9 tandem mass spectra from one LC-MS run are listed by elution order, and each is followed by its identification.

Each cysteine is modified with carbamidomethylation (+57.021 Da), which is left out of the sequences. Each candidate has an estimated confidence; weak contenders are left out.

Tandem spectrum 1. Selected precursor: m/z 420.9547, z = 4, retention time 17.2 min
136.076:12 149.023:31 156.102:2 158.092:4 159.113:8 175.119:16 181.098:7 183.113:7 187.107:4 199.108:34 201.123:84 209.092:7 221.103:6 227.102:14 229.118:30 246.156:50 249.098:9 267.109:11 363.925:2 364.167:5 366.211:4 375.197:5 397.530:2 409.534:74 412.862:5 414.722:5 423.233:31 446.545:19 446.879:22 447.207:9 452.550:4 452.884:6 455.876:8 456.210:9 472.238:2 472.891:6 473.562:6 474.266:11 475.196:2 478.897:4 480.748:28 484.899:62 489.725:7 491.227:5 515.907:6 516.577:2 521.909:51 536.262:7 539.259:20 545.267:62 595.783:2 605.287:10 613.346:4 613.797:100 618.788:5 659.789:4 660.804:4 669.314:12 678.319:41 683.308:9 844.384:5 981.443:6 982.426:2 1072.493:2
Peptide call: VEPEHEDNTRVEAR - 99%
Mods: none
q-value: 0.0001
Protein match: MAG1 protein (MAG1, S7V482)
Order taken from the database: V1-E2, T9-R10
Interpreted peaks: 158.092 -> y1-NH3 | 175.119 -> y1 | 199.108 -> int(EP-CO) | 201.123 -> a2 | 209.092 -> int(EP-H2O) | 227.102 -> int(EP) | 229.118 -> b2 | 246.156 -> y2 | 249.098 -> int(EH-H2O) | 267.109 -> int(EH) | 363.925 -> y12++++ | 366.211 -> y6++ | 375.197 -> y3 | 409.534 -> y10+++ | 414.722 -> y7-NH3++ | 423.233 -> y7++ | 452.550 -> y11+++ | 452.884 -> y11+++ M+1 | 472.238 -> y8-NH3++ | 474.266 -> y4 | 480.748 -> y8++ | 484.899 -> y12+++ | 536.262 -> y9-H2O++ | 545.267 -> y9++ | 605.287 -> y10-NH3++ | 613.346 -> y5-NH3 | 613.797 -> y10++ | 669.314 -> y11-H2O++ | 678.319 -> y11++ | 1072.493 -> y9-NH3

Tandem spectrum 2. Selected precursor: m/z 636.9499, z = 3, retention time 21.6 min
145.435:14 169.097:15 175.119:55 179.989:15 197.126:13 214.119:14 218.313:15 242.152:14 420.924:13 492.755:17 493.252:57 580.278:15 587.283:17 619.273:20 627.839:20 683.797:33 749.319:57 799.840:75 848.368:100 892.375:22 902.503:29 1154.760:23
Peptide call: VNPTMESASQDSSREDR - 90%
Mods: none
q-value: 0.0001
Protein match: Polynucleotide kinase 3 phosphatase (TGGT1_208320, S7UJT1)
Order taken from the database: V1-N2, S7-D16
Interpreted peaks: 175.119 -> y1 | 214.119 -> b2 | 619.273 -> y11++ | 683.797 -> y12++ | 749.319 -> y13++ | 799.840 -> y14++ | 848.368 -> y15++

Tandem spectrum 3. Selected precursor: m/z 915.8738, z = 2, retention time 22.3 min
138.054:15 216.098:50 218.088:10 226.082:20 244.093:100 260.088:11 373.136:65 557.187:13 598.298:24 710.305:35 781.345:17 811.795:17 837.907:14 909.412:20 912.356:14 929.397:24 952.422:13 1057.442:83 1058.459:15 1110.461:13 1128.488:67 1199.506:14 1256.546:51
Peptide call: NEESDGAAGASDEHLQNS - 90%
Mods: none
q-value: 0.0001
Protein match: Transmembrane protein (TGGT1_266090, A0A125YZ43)
Order taken from the database: N1-E2, S4-D5, G6-A7, G9-A10, S11-E13, H14-S18
Interpreted peaks: 216.098 -> a2 | 226.082 -> b2-H2O | 244.093 -> b2 | 260.088 -> int(SDG) | 373.136 -> b3 | 557.187 -> b5-H2O | 598.298 -> y5 | 710.305 -> y6-NH3 | 912.356 -> y8-NH3 | 929.397 -> y8 | 1057.442 -> y10 | 1110.461 -> y11-H2O | 1128.488 -> y11 | 1256.546 -> y13

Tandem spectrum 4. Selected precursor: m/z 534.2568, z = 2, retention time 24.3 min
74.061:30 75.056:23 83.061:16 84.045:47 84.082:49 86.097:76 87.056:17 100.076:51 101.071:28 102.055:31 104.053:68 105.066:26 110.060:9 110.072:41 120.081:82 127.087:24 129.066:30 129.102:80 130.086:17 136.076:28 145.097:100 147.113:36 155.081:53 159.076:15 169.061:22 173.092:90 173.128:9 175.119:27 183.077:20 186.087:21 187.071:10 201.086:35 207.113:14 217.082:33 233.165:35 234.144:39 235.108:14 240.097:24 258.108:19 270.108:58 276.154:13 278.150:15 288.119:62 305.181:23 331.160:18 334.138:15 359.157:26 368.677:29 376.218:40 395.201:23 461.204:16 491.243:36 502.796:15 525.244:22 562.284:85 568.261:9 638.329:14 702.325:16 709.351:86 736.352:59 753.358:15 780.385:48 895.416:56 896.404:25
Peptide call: ATDAFADAASK - 90%
Mods: none
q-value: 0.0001
Protein match: Uncharacterized protein (TGGT1_256840, S7W7Z5)
Order taken from the database: A1-T2
Interpreted peaks: 74.061 -> immonium T | 84.082 -> immonium K-NH3 | 120.081 -> immonium F | 129.102 -> y1-H2O | 130.086 -> y1-NH3 | 145.097 -> a2 | 147.113 -> y1 | 155.081 -> b2-H2O | 159.076 -> int(AS) | 173.092 -> b2 | 187.071 -> int(DA) | 217.082 -> int(TD) | 234.144 -> y2 | 258.108 -> int(ADA) | 270.108 -> b3-H2O | 288.119 -> b3 | 305.181 -> y3 | 331.160 -> a4 | 334.138 -> int(DAF) | 359.157 -> b4 | 376.218 -> y4 | 491.243 -> y5 | 525.244 -> p-H2O++ | 562.284 -> y6 | 709.351 -> y7 | 780.385 -> y8 | 895.416 -> y9

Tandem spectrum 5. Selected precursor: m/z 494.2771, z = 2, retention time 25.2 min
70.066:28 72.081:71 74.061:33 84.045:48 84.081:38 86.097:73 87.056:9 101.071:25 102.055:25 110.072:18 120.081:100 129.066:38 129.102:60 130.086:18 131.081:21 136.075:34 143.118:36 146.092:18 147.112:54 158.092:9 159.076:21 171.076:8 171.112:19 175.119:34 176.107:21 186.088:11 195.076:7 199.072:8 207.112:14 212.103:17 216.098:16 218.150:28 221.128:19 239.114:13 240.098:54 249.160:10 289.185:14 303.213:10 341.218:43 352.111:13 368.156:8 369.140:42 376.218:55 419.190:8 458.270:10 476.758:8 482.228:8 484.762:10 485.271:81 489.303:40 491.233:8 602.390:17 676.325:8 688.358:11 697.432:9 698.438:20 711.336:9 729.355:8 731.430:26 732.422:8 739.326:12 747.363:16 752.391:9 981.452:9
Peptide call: QQELLSAAK - 99%
Mods: none
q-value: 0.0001
Protein match: Putative 5'-3' exoribonuclease (TGGT1_305780, S7UGZ8)
Order taken from the database: none
Interpreted peaks: 84.045 -> immonium E-H2O | 84.081 -> immonium K-NH3 | 86.097 -> immonium L/I | 101.071 -> a1 | 102.055 -> immonium E | 129.102 -> y1-H2O | 130.086 -> y1-NH3 | 147.112 -> y1 | 218.150 -> y2 | 239.114 -> b2-H2O | 240.098 -> b2-NH3 | 289.185 -> y3 | 368.156 -> b3-H2O | 369.140 -> b3-NH3 | 376.218 -> y4 | 482.228 -> b4-NH3 | 485.271 -> p-H2O++ | 489.303 -> y5 | 602.390 -> y6 | 731.430 -> y7 | 752.391 -> b7-H2O

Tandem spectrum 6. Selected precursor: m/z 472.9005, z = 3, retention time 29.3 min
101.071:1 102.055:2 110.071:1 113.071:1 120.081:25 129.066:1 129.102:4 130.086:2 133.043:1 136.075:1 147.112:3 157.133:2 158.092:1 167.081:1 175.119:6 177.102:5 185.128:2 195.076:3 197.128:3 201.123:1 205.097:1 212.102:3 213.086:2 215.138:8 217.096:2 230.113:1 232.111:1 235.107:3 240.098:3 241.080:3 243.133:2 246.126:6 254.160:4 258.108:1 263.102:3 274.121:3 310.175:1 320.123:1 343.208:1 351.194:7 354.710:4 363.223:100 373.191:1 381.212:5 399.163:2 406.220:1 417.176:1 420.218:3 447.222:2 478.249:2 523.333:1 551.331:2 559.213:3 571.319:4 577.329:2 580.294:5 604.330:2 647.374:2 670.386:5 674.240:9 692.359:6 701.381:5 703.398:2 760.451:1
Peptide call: QEGFDDPRPSLR - 90%
Mods: none
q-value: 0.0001
Protein match: Glideosome-associated protein with multiple-membrane spans GAPM3 (TGGT1_271970, A0A125YP90)
Order taken from the database: Q1-E2, G3-F4, P7-L11
Interpreted peaks: 101.071 -> a1 | 102.055 -> immonium E | 120.081 -> immonium F | 158.092 -> y1-NH3 | 175.119 -> y1 | 177.102 -> int(GF-CO) | 201.123 -> int(SL) | 205.097 -> int(GF) | 213.086 -> int(DP) | 230.113 -> a2 | 235.107 -> int(FD-CO) | 240.098 -> b2-H2O | 241.080 -> b2-NH3 | 254.160 -> int(PR) | 258.108 -> b2 | 263.102 -> int(FD) | 320.123 -> int(GFD) | 354.710 -> y6-NH3++ | 363.223 -> y6++ | 478.249 -> y8++ | 551.331 -> int(PRPSL) | 559.213 -> b5-H2O | 580.294 -> y10++ | 674.240 -> b6-H2O

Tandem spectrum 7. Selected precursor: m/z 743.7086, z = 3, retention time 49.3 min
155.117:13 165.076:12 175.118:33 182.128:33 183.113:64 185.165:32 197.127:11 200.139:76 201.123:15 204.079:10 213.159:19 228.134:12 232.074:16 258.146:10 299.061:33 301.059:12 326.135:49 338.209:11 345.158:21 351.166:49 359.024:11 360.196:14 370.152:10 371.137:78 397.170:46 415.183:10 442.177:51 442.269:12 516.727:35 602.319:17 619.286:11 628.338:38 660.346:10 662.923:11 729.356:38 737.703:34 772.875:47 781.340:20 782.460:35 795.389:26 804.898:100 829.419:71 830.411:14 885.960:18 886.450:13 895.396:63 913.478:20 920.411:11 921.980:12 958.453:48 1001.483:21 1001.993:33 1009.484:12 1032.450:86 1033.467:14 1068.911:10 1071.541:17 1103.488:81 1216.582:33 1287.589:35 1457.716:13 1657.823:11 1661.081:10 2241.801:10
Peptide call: QVCAILSGLALAHNYEEGQR - 99%
Mods: only the fixed ones
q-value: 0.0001
Protein match: Putative adenylosuccinate lyase (TGGT1_277760, S7W8K0)
Order taken from the database: Q1-V2, C3-A4, Y15-E17, G18-Q19
Interpreted peaks: 175.118 -> y1 | 183.113 -> int(LS-H2O) | 200.139 -> a2 | 201.123 -> int(LS) | 204.079 -> int(CA-CO) | 228.134 -> b2 | 232.074 -> int(CA) | 258.146 -> int(LSG) | 345.158 -> int(CAI) | 360.196 -> y3 | 370.152 -> b3-H2O | 371.137 -> b3-NH3 | 442.177 -> b4-NH3 | 516.727 -> y8++ | 729.356 -> y13++ | 737.703 -> p-H2O+++ | 772.875 -> y14++ | 781.340 -> y6 | 829.419 -> b8 | 885.960 -> y16++ | 895.396 -> y7 | 1001.483 -> y18++ | 1001.993 -> y18++ M+1 | 1032.450 -> y8 | 1103.488 -> y9 | 1216.582 -> y10 | 1287.589 -> y11 | 1457.716 -> y13 | 1657.823 -> y15

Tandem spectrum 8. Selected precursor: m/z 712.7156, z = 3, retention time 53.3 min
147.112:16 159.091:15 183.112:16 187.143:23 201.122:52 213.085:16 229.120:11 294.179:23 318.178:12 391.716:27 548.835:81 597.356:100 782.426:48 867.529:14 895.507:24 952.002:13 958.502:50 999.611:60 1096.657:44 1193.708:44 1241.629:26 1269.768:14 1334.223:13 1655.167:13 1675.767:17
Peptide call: RGIGINNGLPWPHLTTDFK - 90%
Mods: none
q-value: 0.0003
Order taken from the database: R1-G8, P10-W11, P12-D17
Interpreted peaks: 147.112 -> y1 | 159.091 -> immonium W | 294.179 -> y2 | 391.716 -> b8++ | 782.426 -> b8 | 895.507 -> b9 | 958.502 -> y8 | 1241.629 -> y10

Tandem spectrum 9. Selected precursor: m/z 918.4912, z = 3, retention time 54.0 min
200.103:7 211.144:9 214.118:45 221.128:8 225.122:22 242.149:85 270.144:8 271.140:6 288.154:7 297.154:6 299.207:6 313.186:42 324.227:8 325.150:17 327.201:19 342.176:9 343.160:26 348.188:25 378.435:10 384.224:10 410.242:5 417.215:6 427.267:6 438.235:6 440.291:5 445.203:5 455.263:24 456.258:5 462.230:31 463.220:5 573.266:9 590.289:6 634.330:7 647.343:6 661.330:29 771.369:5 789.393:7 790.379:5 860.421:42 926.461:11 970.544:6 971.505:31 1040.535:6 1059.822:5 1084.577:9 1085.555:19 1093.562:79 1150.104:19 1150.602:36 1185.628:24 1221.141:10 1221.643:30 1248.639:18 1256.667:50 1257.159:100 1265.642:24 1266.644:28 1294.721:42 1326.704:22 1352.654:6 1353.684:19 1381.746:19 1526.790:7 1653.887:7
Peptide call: IQAAALPLIFDRDENLIAQAQNGSGK - 90%
Mods: none
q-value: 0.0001
Protein match: RNA helicase (TGGT1_220860, A0A125YVU2)
Order taken from the database: I1-Q2, P7-I17, A18-Q19, G23-K26
Interpreted peaks: 200.103 -> int(QA) | 211.144 -> int(LP) | 214.118 -> int(AAA) | 225.122 -> b2-NH3 | 242.149 -> b2 | 271.140 -> int(QAA) | 313.186 -> b3 | 324.227 -> int(LPL) | 327.201 -> int(AAAL) | 342.176 -> int(QAAA) | 348.188 -> y4 | 384.224 -> b4 | 427.267 -> a5 | 438.235 -> b5-NH3 | 445.203 -> y5-NH3 | 455.263 -> b5 | 462.230 -> y5 | 573.266 -> y6-NH3 | 590.289 -> y6 | 661.330 -> y7 | 771.369 -> y8-H2O | 860.421 -> y9 | 1093.562 -> y20++ | 1150.104 -> y21++ | 1150.602 -> y21++ M+1 | 1185.628 -> y22++ | 1221.141 -> y23++ | 1256.667 -> y24++ | 1257.159 -> y24++ M+1

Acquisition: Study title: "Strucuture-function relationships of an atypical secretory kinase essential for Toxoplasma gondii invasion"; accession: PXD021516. The sample material stems from Toxoplasma gondii GT1. Toxoplasma gondii tachyzoites with the rhoptry kinase RON13 knocked down were compared with parental parasites. RON4 was immunoprecipitated and analysed by mass spectrometry to study the RON complex. The study aims to show how RON13 affects phosphorylation and invasion. Enzyme used for proteolysis: trypsin. Analysis was carried out on Q Exactive Plus.